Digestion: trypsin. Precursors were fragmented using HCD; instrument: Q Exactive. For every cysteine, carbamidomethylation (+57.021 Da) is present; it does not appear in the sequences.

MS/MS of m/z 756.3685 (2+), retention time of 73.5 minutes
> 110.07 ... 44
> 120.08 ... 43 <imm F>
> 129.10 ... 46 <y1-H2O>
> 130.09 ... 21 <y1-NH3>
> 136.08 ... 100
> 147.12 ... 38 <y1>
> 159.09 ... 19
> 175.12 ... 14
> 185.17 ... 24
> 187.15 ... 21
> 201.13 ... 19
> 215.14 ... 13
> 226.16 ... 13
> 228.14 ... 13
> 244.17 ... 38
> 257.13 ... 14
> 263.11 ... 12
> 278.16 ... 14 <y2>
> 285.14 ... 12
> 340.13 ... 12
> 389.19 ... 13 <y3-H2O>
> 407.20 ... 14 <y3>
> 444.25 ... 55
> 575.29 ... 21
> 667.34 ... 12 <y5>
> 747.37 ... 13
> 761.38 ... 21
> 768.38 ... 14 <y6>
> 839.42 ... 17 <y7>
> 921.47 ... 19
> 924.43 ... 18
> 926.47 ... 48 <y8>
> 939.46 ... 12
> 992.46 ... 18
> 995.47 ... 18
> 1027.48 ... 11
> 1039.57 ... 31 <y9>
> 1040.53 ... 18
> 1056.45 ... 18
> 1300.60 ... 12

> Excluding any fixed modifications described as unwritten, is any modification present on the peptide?
No modification to report.

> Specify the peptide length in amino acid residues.
Length: 14 residues.

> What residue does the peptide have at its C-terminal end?
Residue: lysine (K).

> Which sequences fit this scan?
GGNDELSATFLEMK, very strong

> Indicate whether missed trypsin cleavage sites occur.
None were missed.